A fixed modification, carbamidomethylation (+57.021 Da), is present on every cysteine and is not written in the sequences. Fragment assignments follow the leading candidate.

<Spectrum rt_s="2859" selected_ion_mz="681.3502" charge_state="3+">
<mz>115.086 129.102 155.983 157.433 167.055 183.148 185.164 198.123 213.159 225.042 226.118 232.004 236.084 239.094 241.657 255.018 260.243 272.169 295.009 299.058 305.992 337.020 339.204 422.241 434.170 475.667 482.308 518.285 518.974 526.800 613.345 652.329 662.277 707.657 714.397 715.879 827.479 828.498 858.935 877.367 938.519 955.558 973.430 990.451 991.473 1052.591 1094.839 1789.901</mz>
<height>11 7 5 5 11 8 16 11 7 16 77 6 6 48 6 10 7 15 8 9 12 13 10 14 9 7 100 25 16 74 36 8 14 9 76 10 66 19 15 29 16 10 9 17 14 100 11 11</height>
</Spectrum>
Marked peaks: 198.12 internal PQ-CO; 226.12 internal PQ; 241.66 y4++; 272.17 y2+; 339.20 internal QLP; 434.17 b4+; 482.31 y4+; 518.29 y9-NH3++; 526.80 y9++; 613.35 y5+; 662.28 b6+; 714.40 y6+; 827.48 y7+; 877.37 b8+; 938.52 y8-NH3+; 973.43 b9-NH3+; 990.45 b9+; 1052.59 y9+
Top candidate: ASQM(ox)LDSQLPQLTMPLPR, 0.99
Calculated mass: 2041.0336 Da
Precursor mass error: -2.4 ppm
Protein's organism: Homo sapiens
Neutral mass: 2041.029 Da

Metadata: The sample was obtained from Homo sapiens. Fragmented by HCD.